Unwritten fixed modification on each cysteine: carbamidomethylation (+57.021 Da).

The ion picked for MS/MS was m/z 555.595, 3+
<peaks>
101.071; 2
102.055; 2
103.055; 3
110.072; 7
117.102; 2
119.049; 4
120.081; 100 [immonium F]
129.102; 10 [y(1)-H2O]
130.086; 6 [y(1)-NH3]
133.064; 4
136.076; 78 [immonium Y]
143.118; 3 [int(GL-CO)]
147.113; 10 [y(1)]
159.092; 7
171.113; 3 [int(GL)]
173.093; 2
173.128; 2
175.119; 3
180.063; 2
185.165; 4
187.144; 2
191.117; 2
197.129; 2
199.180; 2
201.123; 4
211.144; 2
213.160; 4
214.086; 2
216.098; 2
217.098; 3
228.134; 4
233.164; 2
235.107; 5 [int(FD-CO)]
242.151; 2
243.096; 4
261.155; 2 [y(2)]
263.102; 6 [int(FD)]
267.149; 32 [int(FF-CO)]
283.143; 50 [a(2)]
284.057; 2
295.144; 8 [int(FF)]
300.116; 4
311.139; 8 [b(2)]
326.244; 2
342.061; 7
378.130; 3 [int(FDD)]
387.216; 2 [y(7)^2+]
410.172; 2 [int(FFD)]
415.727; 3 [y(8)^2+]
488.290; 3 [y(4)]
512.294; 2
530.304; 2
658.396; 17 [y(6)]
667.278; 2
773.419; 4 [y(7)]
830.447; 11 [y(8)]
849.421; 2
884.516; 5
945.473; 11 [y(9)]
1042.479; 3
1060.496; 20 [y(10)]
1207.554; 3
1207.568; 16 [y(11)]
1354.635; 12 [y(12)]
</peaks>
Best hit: YFFFDDGN[+0.9840]GLRANK 0.99
Modifications: deamidation on N8; Monoisotopic mass: 1663.7631 Da; Intensity explained: 79%; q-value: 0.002; Measured neutral mass: 1663.763 Da

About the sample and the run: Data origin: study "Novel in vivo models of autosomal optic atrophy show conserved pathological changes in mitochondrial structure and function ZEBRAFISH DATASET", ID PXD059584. The analysed material came from Danio rerio. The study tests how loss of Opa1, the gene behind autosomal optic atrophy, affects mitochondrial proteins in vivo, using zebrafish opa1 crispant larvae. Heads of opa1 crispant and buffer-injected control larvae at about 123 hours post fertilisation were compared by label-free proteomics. Recorded for this sample: material: larval heads. The proteins had been digested by trypsin. Source instrument: Q Exactive. The peak lists were processed by MaxQuant, which moves fragments of known charge to their 1+ m/z.